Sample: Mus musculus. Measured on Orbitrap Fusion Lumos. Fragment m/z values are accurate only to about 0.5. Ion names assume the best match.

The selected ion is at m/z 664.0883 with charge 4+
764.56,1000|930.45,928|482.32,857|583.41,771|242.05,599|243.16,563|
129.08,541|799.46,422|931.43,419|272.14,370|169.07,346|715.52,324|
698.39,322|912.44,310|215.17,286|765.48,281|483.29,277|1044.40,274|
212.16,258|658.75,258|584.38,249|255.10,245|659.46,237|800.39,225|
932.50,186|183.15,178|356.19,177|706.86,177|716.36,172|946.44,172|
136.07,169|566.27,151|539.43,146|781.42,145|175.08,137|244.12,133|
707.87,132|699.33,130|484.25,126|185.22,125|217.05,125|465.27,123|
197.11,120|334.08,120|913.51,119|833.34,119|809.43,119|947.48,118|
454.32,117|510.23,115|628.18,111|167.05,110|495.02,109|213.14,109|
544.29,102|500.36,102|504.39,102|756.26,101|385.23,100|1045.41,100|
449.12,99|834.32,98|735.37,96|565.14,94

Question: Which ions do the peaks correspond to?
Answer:
m/z 175.08: y(1)
m/z 215.17: a(2)
m/z 272.14: y(2)
m/z 356.19: b(3)
m/z 385.23: y(3)
m/z 465.27: y(4)-NH3
m/z 482.32: y(4)
m/z 483.29: y(4) iso1
m/z 583.41: y(5)
m/z 584.38: y(5) iso1
m/z 698.39: y(6)
m/z 699.33: y(6) iso1
m/z 715.52: b(13)-H3PO4^2
m/z 764.56: b(13)^2
m/z 799.46: y(7)
m/z 800.39: y(7) iso1
m/z 809.43: b(7)
m/z 912.44: y(8)-H2O
m/z 913.51: y(8)-H2O iso1
m/z 930.45: y(8)
m/z 931.43: y(8) iso1

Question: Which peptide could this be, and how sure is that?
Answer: LELKPIDKS[Phospho]PDPNPVMTDTPIPR
Posterior probability: 99%

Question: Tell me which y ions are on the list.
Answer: y1, y2, y3, y4, y5, y6, y7 and y8.

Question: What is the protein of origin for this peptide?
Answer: Neogenin (Neo1, P97798), residues 1201 to 1223.

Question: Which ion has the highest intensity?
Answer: The ion observed at m/z 764.56 is b(13)^2. It represents the first 13 residues (LELKPIDKSPDPN), charge 2+.